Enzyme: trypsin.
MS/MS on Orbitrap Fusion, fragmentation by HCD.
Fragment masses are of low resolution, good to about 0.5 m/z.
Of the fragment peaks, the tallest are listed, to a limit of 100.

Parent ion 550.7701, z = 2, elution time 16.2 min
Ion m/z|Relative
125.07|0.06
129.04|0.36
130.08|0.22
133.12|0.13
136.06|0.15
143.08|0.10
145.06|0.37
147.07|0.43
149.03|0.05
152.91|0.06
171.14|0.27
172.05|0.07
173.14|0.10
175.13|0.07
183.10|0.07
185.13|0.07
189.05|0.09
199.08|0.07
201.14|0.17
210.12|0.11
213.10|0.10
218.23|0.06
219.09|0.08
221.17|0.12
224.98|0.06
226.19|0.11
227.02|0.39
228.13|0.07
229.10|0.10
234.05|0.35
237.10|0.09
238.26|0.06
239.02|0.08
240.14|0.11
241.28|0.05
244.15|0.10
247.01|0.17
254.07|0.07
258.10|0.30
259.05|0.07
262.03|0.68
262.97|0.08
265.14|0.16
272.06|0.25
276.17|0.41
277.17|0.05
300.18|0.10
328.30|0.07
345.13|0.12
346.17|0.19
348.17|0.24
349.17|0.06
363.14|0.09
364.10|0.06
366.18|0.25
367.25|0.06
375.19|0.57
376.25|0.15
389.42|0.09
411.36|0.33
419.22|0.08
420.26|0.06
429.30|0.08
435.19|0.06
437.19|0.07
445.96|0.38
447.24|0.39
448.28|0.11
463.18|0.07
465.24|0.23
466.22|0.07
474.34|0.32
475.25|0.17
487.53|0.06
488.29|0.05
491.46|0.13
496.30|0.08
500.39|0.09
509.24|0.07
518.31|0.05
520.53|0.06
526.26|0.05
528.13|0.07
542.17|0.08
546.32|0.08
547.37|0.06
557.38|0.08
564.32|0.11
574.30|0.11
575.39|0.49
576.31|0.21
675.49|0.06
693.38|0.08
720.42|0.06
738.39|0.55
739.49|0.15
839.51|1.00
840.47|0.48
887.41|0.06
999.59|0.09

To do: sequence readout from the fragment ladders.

For precursor m/z 550.7701 and charge 2+: neutral mass 1099.526 Da.

y series, C-terminal residue first, counted from water plus a proton (19.018):
y1 147.07: +128.05 = K/Q
y2 276.17: +129.10 = E
y3 375.19: +99.02 = V
y4 474.34: +99.15 = V
y5 575.39: +101.05 = T
y6 738.39: +163.00 = Y
y7 839.51: +101.12 = T
y8 999.59: +160.08 = C(+57.02)
Going from the last y ion to the whole peptide (MH+): 100.94 = T

With a proton (1.007) as the starting point, the b ladder from the N-terminus reads:
b2 262.03: +261.02 = a gap that could be C(+57.02) + T, or F + N, or M(+15.99) + N
b3 363.14: +101.11 = T
b4 526.26: +163.12 = Y

It matches TC(+57.02)TYTVVEK, which is 1099.522 Da by calculation. Caveat: nothing in these steps tells K from Q.

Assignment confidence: 0.99
Marked peaks: y1-H2O (129.04) | imm Y (136.06) | y1 (147.07) | a2 (234.05) | b2-H2O (244.15) | y2-H2O (258.10) | b2 (262.03) | y2 (276.17) | b3-H2O (345.13) | b3 (363.14) | y3 (375.19) | y3 isotope (376.25) | y4 (474.34) | y8^2+ (500.39) | b4 (526.26) | y5-H2O (557.38) | y5 (575.39) | y5 isotope (576.31) | y6-H2O (720.42) | y6 (738.39) | y6 isotope (739.49) | y7 (839.51) | y7 isotope (840.47) | y8 (999.59)